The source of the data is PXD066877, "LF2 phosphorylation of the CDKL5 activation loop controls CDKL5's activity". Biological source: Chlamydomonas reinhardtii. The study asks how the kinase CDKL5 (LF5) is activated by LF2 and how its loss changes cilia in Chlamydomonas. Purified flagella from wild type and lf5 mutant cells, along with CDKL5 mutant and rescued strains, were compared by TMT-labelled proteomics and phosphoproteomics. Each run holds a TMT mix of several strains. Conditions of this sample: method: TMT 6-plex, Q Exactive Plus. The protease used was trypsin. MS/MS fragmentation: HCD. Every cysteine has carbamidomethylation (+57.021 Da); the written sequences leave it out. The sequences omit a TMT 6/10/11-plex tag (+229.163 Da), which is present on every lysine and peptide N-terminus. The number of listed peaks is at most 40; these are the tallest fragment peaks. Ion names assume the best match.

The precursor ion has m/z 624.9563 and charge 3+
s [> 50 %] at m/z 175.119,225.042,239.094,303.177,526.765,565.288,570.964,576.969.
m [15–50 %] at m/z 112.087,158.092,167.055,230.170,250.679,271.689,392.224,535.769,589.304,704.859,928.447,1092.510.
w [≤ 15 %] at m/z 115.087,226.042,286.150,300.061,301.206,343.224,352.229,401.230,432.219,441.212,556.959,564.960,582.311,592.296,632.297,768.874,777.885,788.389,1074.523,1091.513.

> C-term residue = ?
Residue: arginine (R).

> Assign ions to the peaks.
175.119 = y1, 303.177 = y2, 432.219 = y3, 632.297 = y5, 788.389 = y7, 271.689 = b2 2+, 441.212 = b5 2+, 158.092 = y1-NH3, 286.150 = y2-NH3, 928.447 = y9-CH4SO, 392.224 = b5-H3PO4 2+, 592.296 = prec-H3PO4 3+, 112.087 = imm. R-NH3, 230.170 = whole tag

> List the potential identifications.
RRS(+79.97)GDGM(+15.99)GVAEEQR 99%